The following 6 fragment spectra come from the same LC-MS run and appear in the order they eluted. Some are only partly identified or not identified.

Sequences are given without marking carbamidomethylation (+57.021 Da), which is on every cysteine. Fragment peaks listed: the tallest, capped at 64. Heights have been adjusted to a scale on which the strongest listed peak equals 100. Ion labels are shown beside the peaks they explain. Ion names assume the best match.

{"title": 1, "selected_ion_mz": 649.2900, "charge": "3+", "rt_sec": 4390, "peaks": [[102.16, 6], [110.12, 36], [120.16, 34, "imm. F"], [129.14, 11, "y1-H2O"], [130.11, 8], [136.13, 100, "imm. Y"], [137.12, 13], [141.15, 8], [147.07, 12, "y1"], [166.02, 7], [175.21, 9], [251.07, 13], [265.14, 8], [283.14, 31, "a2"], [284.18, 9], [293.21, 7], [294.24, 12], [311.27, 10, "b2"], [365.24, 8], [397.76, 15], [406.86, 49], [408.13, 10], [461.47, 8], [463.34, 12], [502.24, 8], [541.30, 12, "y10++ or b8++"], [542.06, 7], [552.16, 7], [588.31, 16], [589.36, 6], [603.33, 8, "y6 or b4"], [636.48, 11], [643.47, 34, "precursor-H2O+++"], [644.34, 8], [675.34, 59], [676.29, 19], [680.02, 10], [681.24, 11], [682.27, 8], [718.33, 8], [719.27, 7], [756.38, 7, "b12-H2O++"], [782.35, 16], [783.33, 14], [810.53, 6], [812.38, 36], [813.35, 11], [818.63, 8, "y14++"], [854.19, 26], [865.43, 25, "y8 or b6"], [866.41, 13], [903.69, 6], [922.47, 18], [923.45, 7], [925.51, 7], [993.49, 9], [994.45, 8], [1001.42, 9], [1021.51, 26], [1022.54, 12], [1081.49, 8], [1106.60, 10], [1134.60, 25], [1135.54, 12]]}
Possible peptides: {"YFYEDFSEFDADAAKK": "high"}

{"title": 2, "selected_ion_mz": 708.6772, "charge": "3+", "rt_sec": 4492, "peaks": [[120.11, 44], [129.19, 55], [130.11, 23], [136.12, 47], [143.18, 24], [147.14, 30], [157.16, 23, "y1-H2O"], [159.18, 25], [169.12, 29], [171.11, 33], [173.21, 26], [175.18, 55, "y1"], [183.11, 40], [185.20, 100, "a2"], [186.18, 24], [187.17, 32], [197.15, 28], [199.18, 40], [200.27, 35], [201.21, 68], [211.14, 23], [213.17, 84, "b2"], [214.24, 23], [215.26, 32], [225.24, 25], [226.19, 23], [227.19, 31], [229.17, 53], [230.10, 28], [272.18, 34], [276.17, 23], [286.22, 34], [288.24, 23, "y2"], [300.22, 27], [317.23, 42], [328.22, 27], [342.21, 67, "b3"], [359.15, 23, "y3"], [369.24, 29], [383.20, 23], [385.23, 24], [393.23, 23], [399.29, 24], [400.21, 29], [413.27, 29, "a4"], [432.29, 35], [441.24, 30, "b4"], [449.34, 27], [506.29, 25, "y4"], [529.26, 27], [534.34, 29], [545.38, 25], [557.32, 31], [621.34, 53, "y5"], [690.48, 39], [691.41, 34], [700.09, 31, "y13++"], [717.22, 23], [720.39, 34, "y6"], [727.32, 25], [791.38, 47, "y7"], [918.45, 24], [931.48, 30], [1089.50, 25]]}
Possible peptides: {"IVEVLGDNM[Oxidation]GTGMAVDM[Oxidation]ALR": "low", "IVEVLGDNMGTGM[Oxidation]AVDM[Oxidation]ALR": "low"}

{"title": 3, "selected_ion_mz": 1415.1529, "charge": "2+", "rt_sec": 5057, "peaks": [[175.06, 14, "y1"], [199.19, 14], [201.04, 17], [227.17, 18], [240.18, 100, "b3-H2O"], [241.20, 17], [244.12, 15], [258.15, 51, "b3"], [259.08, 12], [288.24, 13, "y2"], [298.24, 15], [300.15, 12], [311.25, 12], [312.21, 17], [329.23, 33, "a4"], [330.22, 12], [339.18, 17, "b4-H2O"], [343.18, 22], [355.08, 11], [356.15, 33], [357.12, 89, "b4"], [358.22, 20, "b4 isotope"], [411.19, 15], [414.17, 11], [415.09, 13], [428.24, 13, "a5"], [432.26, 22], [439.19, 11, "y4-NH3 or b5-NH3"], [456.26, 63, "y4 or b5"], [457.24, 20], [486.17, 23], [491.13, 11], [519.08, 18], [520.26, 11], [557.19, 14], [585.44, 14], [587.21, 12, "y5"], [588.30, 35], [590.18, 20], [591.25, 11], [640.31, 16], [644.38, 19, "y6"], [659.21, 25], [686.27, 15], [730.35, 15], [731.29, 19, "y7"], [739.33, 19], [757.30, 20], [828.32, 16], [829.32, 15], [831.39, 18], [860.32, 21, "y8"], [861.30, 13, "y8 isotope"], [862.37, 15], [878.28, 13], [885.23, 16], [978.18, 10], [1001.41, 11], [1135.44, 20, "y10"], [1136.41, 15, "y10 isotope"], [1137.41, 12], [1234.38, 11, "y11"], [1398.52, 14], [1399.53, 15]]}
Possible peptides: {"GSLVVPEEYACQVYVCDESGMPALR": "high"}

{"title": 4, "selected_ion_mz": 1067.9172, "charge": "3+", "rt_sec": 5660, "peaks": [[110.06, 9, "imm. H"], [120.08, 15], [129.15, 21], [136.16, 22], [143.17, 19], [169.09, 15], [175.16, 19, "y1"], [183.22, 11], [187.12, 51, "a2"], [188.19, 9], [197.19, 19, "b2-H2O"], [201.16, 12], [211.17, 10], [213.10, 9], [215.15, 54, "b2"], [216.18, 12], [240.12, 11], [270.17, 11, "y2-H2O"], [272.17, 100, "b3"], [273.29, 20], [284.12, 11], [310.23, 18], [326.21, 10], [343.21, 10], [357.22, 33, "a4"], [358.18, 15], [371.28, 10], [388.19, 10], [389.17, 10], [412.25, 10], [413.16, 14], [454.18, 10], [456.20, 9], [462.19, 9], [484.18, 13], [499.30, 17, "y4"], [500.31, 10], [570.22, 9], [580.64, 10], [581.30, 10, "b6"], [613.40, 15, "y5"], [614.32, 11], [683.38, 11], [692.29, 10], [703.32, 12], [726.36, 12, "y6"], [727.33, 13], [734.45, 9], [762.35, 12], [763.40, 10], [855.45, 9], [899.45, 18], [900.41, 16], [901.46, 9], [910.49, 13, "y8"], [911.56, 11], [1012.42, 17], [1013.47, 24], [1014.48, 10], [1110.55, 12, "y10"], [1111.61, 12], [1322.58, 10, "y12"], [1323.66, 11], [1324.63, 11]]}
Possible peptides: {"TLGIPVIVTDHHLPGDTLPDAEAIINPNLR": "high"}

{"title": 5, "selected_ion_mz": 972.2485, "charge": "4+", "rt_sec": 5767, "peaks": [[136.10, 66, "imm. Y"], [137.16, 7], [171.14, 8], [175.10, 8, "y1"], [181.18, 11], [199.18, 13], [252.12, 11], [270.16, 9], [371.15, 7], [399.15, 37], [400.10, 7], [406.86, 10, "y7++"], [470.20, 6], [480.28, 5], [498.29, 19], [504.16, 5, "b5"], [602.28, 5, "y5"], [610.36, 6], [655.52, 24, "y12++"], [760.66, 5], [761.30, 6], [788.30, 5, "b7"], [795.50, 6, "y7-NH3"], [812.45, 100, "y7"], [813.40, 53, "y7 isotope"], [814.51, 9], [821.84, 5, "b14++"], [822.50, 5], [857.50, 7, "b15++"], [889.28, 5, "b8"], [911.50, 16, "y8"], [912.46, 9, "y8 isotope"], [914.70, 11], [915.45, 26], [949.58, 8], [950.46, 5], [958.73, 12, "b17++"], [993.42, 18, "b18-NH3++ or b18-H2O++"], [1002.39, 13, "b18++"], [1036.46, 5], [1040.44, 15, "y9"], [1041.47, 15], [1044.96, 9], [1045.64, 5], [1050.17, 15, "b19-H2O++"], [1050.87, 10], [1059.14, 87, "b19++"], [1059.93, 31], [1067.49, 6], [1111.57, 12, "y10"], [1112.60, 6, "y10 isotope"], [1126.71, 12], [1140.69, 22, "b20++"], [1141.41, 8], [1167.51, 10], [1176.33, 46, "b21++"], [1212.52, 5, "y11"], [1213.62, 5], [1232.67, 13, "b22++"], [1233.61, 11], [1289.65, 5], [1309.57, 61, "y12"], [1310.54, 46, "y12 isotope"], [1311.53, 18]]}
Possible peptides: {"FAGDLFHTRPLEEEADSSNYALIPTAEVPLTNLVR": "very high"}

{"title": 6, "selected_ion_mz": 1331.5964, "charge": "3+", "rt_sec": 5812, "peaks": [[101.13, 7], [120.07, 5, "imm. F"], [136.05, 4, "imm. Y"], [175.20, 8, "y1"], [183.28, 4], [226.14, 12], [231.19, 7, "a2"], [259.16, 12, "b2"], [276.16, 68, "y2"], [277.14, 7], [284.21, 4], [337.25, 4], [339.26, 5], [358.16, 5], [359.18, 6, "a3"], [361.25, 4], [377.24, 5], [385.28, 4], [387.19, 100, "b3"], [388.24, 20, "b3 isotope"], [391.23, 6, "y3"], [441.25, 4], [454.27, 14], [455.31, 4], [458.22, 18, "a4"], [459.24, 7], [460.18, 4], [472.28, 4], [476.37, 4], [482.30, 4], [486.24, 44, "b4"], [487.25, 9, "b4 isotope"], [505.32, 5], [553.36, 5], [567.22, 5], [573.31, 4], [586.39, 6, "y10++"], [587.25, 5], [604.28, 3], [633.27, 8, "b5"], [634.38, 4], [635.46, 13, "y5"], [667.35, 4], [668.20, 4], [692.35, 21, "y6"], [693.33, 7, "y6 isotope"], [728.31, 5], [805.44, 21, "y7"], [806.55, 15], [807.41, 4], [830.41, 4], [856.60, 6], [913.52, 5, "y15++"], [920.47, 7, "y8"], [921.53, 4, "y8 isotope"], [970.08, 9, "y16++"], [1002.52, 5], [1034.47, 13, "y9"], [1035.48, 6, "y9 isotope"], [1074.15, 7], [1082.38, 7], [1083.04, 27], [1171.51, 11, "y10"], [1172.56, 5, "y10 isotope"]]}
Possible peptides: {"[Gln->pyro-Glu]-QFQVFNDQNTSSYSAEPQLDVNYYHNDLGPFDTR": "very high"}

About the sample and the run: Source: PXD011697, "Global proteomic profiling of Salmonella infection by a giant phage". The sample material stems from Salmonella phage SPN3US. Sample details: material: cells; medium: M9CA medium with glucose. The proteins underwent trypsin digestion. Instrument: Orbitrap Fusion Lumos. Fragments were measured at unit resolution, so match them within 0.5 m/z.